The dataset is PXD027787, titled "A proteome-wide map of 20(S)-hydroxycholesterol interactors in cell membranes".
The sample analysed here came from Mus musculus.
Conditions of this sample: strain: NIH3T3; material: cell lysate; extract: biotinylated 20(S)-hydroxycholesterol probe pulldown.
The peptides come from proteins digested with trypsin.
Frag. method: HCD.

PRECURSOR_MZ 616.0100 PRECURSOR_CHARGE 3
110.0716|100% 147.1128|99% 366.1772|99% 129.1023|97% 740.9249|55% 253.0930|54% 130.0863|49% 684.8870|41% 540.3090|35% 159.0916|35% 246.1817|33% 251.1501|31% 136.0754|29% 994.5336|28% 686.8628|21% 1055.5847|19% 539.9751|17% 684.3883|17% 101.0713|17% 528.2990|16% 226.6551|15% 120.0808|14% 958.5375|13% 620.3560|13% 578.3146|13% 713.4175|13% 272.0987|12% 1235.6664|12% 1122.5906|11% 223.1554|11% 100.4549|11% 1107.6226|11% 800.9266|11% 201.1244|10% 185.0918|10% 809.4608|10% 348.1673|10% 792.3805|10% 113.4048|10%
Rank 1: IDHLQEQLRPLEQVK
Confidence in the match: confident, 99%
Mods: none | Precursor mass error: -1.4 ppm | Backbone bonds with an ion: 8 of 14 | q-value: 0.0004 | Protein: Calcium uniporter regulatory subunit MCUb, mitochondrial (Mcub, Q810S1) | Residues: 201-215 | Taxon: Mus musculus | Residues whose order the peaks leave open: E6-R9, P10-Q13
Fragment matches:
y1: 147.11
y2: 246.18
y6: 713.42
y10++: 620.36
y11++: 684.39
y12++: 740.92
y13++: 809.46
y13+++: 539.98
y14+++: 578.31
b3: 366.18
b13++: 800.93
y1-H2O: 129.10
y1-NH3: 130.09
b3-H2O: 348.17
a2: 201.12
internal HL-CO: 223.16
internal HL: 251.15
internal DH: 253.09
immonium Q: 101.07
immonium H: 110.07